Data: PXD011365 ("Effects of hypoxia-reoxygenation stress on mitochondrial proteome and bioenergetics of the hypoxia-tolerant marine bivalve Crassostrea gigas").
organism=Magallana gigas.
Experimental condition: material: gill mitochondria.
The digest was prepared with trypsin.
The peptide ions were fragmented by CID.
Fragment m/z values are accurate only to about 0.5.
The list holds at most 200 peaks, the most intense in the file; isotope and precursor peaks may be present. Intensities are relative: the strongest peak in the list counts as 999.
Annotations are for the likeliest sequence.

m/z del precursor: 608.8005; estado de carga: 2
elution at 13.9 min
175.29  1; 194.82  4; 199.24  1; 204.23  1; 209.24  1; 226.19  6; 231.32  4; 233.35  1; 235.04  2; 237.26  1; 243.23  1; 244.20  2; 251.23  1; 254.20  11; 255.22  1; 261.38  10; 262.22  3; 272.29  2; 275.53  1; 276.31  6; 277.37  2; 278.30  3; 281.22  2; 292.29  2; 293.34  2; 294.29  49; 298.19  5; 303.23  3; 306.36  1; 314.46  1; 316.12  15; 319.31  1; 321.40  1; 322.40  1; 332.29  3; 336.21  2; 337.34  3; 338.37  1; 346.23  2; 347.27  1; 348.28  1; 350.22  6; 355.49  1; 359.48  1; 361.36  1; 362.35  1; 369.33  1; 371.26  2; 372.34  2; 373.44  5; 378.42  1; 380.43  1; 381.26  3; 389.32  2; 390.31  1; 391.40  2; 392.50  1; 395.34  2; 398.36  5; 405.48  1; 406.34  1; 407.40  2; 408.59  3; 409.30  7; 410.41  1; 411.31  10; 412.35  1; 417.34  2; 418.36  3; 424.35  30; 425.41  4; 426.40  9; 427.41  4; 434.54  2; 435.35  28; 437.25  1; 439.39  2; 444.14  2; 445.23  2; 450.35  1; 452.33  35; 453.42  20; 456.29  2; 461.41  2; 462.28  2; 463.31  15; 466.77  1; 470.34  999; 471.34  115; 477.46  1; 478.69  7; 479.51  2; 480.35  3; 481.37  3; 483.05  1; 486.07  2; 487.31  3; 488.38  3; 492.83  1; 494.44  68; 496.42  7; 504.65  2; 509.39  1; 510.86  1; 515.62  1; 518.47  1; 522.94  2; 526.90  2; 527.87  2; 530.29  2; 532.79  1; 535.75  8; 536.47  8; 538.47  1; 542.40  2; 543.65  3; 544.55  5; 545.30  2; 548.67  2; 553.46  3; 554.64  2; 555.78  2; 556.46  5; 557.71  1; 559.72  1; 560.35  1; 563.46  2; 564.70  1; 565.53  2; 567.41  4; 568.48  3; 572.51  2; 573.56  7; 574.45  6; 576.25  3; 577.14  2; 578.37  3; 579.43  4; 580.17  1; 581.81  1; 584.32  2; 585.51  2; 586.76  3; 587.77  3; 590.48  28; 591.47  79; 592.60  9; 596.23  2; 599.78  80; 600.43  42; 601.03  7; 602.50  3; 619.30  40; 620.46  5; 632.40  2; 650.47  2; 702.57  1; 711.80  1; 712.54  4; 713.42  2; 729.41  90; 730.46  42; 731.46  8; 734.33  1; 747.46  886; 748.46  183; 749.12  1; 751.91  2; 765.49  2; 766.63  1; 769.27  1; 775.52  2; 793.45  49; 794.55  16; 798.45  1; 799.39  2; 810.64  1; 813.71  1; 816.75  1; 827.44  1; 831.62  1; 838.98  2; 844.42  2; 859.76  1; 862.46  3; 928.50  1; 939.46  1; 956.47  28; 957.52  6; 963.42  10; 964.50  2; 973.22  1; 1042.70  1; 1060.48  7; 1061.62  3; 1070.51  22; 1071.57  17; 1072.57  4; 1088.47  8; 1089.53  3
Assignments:
424.35,y(3)
747.46,y(6)
470.34,b(4)
793.45,b(7)
956.47,b(8)
1070.51,b(9)
729.41,y(6)-H2O
452.33,b(4)-H2O
599.78,precursor-H2O²⁺
425.41,y(3) M+1
471.34,b(4) M+1
748.46,y(6) M+1
794.55,b(7) M+1
957.52,b(8) M+1
1071.57,b(9) M+1
Candidates:
1. RPTDPPEYNK [confident]
Formula: C53H81N15O18
Monoisotopic mass: 1215.5884 Da
Matched intensity: 74%
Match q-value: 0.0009
Protein match: NAD(P) transhydrogenase, mitochondrial (CGI_10012611, K1QU53)
Location: 767-776
Order not fixed by the main ion series: R1-D4, P5-E7